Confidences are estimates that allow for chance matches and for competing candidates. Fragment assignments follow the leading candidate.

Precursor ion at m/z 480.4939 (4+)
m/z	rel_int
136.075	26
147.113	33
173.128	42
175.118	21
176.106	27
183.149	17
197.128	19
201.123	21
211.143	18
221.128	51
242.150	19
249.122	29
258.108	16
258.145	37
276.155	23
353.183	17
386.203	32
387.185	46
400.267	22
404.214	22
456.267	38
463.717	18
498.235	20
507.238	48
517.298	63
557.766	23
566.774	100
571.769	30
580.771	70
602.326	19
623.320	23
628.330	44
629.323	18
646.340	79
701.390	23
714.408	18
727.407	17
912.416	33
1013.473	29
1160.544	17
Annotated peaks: 147.113 y1 +K, 276.155 y2 +E, 404.214 y3 +Q, 517.298 y4 +L, 646.340 y5 +E, 249.122 b2 +FT, 463.717 b7++, 1013.473 b8 +S, 507.238 b8++, 1160.544 b9 +F, 580.771 b9++, 258.145 y2-H2O, 386.203 y3-H2O, 387.185 y3-NH3, 628.330 y5-H2O, 498.235 b8-H2O++, 571.769 b9-H2O++, 221.128 a2, 242.150 int(LQ), 258.108 int(QE), 136.075 imm Y
Interpretation: FTKDRYDSFIELQEK
Confidence: 0.99
Error: -0.4 ppm
Intensity explained: 59%
Backbone bonds with an ion: 9 of 14
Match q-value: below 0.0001
Protein match: Phenylalanine--tRNA ligase beta subunit (FARSB, Q9NSD9)
Location: 131-145
Precursor neutral mass: 1917.946 Da

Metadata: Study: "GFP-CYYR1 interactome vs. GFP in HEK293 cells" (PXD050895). Material from Homo sapiens was analysed. Enzyme used for proteolysis: trypsin. Acquisition details: instrument Q Exactive HF-X, fragmentation HCD.